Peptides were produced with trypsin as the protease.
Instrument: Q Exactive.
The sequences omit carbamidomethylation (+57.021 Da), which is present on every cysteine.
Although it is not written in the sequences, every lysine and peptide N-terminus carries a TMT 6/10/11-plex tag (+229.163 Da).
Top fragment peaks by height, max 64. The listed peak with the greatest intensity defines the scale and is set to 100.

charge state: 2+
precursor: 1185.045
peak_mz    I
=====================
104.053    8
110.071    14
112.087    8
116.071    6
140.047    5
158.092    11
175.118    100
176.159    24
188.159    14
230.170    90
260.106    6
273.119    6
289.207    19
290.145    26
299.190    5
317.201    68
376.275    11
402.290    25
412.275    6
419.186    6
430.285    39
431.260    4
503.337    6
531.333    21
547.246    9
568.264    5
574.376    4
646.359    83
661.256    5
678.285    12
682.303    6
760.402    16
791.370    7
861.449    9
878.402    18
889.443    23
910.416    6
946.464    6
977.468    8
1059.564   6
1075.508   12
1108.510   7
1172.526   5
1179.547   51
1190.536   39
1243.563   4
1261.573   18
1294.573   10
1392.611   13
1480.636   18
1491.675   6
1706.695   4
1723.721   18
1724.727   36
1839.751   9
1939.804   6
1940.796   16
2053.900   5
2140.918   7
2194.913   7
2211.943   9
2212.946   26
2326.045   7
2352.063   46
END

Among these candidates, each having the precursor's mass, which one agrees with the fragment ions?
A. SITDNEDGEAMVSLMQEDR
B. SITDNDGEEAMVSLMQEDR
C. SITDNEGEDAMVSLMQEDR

SITDNEGEDAMVSLMQEDR, option C. Number of matched b and y ions: 23 for A, 21 for B and 26 for C.

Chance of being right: 0.99
Identified fragments: Imm-M at 104.053; Imm-R-NH3 at 112.087; y(1)-NH3 at 158.092; y(1) at 175.118; whole tag at 230.170; int MQ at 260.106; y(2)-NH3 at 273.119; a(1) at 289.207; y(2) at 290.145; b(1) at 317.201; a(2) at 402.290; b(2)-H2O at 412.275; y(3) at 419.186; b(2) at 430.285; a(3) at 503.337; b(3) at 531.333; y(4) at 547.246; b(4) at 646.359; y(5)-NH3 at 661.256; y(5) at 678.285; b(5) at 760.402; y(6) at 791.370; a(6) at 861.449; y(7) at 878.402; b(6) at 889.443; b(7) at 946.464; y(8) at 977.468; b(8) at 1075.508; y(9) at 1108.510; b(9)-H2O at 1172.526; y(10) at 1179.547; b(9) at 1190.536; b(10)-H2O at 1243.563; b(10) at 1261.573; y(11) at 1294.573; b(11) at 1392.611; y(13) at 1480.636; b(12) at 1491.675; y(15)-NH3 at 1706.695; y(15) at 1723.721; y(15) iso1 at 1724.727; y(17) at 1939.804